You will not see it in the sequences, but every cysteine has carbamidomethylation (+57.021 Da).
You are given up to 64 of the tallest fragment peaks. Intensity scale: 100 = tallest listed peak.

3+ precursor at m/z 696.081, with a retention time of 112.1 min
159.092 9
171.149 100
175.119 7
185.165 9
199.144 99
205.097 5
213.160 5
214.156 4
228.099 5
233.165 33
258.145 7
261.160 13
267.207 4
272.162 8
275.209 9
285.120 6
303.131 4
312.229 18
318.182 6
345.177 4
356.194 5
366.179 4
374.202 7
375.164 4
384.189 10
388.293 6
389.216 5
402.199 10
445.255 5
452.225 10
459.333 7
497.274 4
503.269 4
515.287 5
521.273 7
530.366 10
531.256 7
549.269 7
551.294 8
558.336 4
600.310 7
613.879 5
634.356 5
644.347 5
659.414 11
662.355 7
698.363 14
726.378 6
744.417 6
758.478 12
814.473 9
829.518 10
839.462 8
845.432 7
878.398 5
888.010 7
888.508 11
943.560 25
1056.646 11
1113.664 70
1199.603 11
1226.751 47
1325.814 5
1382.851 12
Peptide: VVIFGSTGVIGLNAVEAALKK - near certain, 99%
Modifications: none
Elemental formula: C96H164N24O27
Intensity explained: 72%
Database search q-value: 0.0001
Order not fixed by the main ion series: G5-T7
Identified fragments: {"a2": 171.15, "b2": 199.14, "y11": 1113.66, "y12": 1226.75, "internal IF-CO": 233.17, "y9": 943.56, "b3": 312.23, "internal IF": 261.16, "y7": 758.48, "y14": 1382.85, "y10": 1056.65, "y18^2 iso1": 888.51, "y6": 659.41, "y5": 530.37, "y8": 829.52, "internal VI-CO": 185.17, "y17^2": 814.47, "y2": 275.21, "y18^2": 888.01, "internal TGV": 258.15, "y4": 459.33, "internal IFG": 318.18, "y3": 388.29, "y12^2": 613.88, "internal FG": 205.10, "internal GLNA": 356.19, "y13": 1325.81, "internal VI": 213.16, "internal GSTG": 303.13, "internal STGV": 345.18}

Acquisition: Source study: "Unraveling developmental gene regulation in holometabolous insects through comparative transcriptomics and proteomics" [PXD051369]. This one is from Bombyx mori. Recorded for this sample: material: whole animal; time: egg, freshly laid (white); stage: egg. Digested with trypsin. Mass spectrometer: Orbitrap Exploris 480. Fragmentation method: HCD.